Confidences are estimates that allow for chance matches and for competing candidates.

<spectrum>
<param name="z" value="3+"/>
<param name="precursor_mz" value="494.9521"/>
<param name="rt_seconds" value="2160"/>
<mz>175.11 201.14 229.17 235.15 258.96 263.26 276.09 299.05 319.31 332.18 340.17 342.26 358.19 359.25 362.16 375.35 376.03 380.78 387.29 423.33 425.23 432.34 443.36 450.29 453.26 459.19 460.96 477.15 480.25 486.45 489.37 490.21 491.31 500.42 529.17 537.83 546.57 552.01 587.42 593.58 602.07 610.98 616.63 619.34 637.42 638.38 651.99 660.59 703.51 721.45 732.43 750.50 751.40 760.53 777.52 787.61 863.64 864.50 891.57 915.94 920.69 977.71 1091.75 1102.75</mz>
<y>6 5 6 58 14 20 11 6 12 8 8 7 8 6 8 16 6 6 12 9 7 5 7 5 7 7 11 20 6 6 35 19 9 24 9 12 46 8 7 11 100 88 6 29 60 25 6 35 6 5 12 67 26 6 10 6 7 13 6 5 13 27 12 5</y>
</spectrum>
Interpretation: YVENGGILHLVLR [99%]
Mods: none
Chemical formula: C68H111N19O18
Mass error: -0.7 ppm
Share of listed intensity explained: 62%
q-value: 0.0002
Measured neutral mass: 1481.834 Da
Ion assignments: {"y1": 175.11, "y3": 387.29, "y4": 500.42, "y5": 637.42, "y5^2+": 319.31, "y6": 750.50, "y6^2+": 376.03, "y7": 863.64, "y7^2+": 432.34, "y8": 920.69, "y8^2+": 460.96, "y9": 977.71, "y10": 1091.75, "y10^2+": 546.57, "y11^2+": 610.98, "y12^2+": 660.59, "b2": 263.26, "y11-H2O^2+": 602.07, "b7-H2O^2+": 358.19, "a2": 235.15, "y5 13C": 638.38, "y6 13C": 751.40}

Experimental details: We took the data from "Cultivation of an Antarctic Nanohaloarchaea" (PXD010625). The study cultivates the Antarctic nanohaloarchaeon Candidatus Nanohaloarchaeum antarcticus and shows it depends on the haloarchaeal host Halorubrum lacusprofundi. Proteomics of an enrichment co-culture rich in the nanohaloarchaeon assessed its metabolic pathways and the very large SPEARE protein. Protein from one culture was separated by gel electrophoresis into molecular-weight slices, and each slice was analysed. Recorded for this sample: run type: fraction series; organism: Candidatus Nanohaloarchaeum antarcticus with Halorubrum lacusprofundi (enrichment co-culture); material: cells (whole cell protein extract); extract: SDS-PAGE gel slice, in-gel trypsin digest; fraction: gel slice 95-175 kDa. Proteolysis: trypsin. Instrument = Orbitrap Fusion Lumos. Fragments were measured at unit resolution, so match them within 0.5 m/z.